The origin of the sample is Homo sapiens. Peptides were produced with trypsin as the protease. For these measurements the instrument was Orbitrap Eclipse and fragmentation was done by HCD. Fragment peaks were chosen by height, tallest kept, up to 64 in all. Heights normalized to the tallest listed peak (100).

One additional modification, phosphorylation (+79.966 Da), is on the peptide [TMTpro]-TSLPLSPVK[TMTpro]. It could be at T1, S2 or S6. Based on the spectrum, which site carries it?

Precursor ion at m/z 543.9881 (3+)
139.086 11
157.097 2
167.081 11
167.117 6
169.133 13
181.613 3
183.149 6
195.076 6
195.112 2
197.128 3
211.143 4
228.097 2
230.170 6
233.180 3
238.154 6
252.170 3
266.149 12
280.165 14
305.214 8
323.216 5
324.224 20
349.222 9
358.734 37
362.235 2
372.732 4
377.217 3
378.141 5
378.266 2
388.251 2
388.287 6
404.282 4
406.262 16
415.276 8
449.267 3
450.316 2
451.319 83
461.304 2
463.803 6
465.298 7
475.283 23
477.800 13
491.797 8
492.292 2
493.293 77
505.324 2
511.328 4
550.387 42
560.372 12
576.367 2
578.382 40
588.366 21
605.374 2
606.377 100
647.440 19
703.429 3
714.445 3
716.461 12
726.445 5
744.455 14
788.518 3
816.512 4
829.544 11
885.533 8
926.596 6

Ion(s) b2 at 493.293, b3 at 606.377 and b5 at 816.512: match for S6, no match for S2. The observation of b1 at 406.262, b2 at 493.293 and b3 at 606.377 is consistent with S6 and inconsistent with T1. The modification is located at S6, i.e. [TMTpro]-TSLPLS[Phospho]PVK[TMTpro].

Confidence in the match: very high
What each peak is:
169.133,int PV-CO
183.149,int LP-CO
197.128,int PV
211.143,int LP
305.214,intact tag
324.224,y3^2
358.734,y4-H3PO4^2
378.141,int PLS[Phospho]
378.266,a1
406.262,b1
415.276,y5-H3PO4^2
451.319,y1
463.803,y6-H3PO4^2
465.298,a2
475.283,b2-H2O
493.293,b2
511.328,precursor-H3PO4^3
550.387,y2
578.382,a3
588.366,b3-H2O
606.377,b3
647.440,y3
703.429,b4
716.461,y4-H3PO4
788.518,a5
816.512,b5
829.544,y5-H3PO4
885.533,b6-H3PO4
926.596,y6-H3PO4